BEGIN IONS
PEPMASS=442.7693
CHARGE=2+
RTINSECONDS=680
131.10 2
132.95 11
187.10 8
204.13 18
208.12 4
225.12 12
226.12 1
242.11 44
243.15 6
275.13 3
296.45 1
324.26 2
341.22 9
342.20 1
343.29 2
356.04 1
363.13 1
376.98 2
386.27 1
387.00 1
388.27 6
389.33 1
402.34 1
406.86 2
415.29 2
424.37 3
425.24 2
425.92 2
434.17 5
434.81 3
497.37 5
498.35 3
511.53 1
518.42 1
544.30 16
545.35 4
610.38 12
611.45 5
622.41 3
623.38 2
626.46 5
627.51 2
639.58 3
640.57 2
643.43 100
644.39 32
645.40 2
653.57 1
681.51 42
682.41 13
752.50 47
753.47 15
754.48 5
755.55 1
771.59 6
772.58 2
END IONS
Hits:
1) IQLAANVR [30%]
2) QILAANVR [10%]
3) KIVTGNPR [5%]
Interpreted peaks (top candidate): 388.27 y3, 643.43 y6, 771.59 y7, 242.11 b2, 497.37 b5, 626.46 y6-NH3, 225.12 b2-NH3, 389.33 y3 isotope, 627.51 y6-NH3 isotope, 644.39 y6 isotope, 772.58 y7 isotope

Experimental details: For digestion, trypsin was used. MS used: LTQ Orbitrap Elite. Fragment m/z values are accurate only to about 0.5.